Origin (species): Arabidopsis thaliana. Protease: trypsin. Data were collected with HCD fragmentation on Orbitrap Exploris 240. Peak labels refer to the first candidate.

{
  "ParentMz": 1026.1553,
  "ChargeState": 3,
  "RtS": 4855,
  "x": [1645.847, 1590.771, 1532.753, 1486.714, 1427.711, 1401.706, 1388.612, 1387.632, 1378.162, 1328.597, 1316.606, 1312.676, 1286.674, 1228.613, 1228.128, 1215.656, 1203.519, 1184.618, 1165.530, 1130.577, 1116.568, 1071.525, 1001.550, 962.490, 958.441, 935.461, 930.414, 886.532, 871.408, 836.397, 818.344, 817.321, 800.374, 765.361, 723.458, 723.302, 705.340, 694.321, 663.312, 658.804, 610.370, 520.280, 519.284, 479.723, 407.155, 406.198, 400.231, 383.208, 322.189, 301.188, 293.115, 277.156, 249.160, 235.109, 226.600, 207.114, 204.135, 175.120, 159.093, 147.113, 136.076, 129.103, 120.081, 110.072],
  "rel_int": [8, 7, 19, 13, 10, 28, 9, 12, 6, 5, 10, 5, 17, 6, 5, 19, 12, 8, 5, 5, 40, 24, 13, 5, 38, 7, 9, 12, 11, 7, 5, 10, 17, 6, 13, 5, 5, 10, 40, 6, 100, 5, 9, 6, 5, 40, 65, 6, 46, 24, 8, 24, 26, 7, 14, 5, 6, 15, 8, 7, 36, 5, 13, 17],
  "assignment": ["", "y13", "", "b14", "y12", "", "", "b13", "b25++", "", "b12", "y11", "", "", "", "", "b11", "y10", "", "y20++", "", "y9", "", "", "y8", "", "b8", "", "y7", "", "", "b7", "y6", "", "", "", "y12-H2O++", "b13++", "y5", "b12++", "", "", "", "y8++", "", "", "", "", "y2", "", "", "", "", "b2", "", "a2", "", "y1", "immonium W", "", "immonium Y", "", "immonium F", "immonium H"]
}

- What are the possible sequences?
  AYSDWGHISDAIAVYDQLISAHPEDFR
Match confidence: almost certain

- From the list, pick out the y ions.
  y1, y2, y5, y6, y7, y8, y9, y10, y11, y12, y13 and y20.

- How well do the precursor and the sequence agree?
  The calculated value is m/z 1026.1527, and the resulting error is +2.5 ppm.